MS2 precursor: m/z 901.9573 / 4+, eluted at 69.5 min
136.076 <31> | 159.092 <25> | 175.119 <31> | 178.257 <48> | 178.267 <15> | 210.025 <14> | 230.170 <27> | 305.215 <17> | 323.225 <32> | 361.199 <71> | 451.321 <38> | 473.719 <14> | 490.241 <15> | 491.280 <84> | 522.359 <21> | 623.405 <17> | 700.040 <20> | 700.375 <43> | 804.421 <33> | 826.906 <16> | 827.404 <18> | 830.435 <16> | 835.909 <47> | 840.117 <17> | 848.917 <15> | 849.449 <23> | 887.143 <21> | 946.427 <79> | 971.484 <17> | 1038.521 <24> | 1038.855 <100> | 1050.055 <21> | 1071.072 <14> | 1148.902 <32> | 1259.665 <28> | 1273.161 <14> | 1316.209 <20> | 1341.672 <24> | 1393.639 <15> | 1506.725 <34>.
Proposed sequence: (tmtpro)-ADFREPN(deam)AQVSRPIPDIGGGYIPTEEEWR
Chance of being right: 25%
Runners-up: (tmtpro)-ADFREPNAQ(deam)VSRPIPDIGGGYIPTEEEWR - 10%
Too few site-determining ions to place the modification firmly.
Precursor neutral mass: 3603.800 Da
Annotation (top candidate): 136.08 is immonium Y, 159.09 is immonium W, 175.12 is y1, 305.22 is tag ion, 361.20 is y2, 473.72 is y7++, 490.24 is y3, 491.28 is b2, 700.38 is b16+++, 830.44 is b12-NH3++, 849.45 is b21+++, 887.14 is b22+++, 946.43 is y7, 1038.86 is y27+++, 1050.06 is b16++, 1341.67 is y24++, 1393.64 is y12, 1506.73 is y13

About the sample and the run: The sample is from Mus musculus. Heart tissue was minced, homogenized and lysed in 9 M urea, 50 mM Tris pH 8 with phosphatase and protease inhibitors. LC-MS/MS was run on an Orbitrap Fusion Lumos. Sample conditions: material: heart. Proteins were subjected to digestion with trypsin. MS2 spectra: HCD, acquired on Orbitrap Fusion Lumos.